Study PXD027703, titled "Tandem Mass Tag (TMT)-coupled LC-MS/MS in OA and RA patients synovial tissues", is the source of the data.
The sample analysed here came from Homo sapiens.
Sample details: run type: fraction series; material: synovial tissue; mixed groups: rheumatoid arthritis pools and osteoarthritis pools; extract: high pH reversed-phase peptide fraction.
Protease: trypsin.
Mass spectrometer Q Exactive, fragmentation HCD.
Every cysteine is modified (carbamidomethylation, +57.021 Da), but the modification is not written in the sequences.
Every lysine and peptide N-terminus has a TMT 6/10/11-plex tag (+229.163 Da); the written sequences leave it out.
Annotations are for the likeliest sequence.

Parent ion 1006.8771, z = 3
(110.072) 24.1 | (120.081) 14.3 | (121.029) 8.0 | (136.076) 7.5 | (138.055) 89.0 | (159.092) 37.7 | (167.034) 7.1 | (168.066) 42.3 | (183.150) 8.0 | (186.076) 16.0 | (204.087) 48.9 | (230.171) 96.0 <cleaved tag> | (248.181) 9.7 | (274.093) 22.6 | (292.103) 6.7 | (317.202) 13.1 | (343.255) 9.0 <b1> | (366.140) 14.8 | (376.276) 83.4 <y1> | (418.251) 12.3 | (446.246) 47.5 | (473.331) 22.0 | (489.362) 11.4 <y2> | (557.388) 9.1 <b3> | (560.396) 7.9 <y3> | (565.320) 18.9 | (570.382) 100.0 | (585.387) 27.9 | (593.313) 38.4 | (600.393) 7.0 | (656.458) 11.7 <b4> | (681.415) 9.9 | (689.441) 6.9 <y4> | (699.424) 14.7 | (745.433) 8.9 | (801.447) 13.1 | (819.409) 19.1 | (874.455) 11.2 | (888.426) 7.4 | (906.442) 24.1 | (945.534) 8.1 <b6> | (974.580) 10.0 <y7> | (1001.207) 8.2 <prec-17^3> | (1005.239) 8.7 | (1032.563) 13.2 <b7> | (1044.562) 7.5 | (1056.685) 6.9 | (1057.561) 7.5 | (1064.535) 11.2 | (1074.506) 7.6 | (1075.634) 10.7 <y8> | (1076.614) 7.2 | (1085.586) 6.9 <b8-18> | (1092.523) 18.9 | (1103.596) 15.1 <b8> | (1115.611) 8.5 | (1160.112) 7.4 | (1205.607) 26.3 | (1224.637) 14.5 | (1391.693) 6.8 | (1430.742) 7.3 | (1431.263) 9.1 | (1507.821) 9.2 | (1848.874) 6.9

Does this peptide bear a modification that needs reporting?
Yes. Modification(s): oxidation on M14.

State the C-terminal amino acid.
K, lysine.

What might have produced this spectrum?
LTLVCESAPGPITM(ox)DLTGDLEALK (confident)
Probable second peptide in the scan: SEFPESWLWNVEDLKEPPK [z=3] - b2 446.246, y2 473.331, y3 570.382, b3 593.313, y4 699.424, b5 819.409, b6 906.442, y5 1056.685, b7 1092.523, b8 1205.607, b9 1391.693, b13 1848.874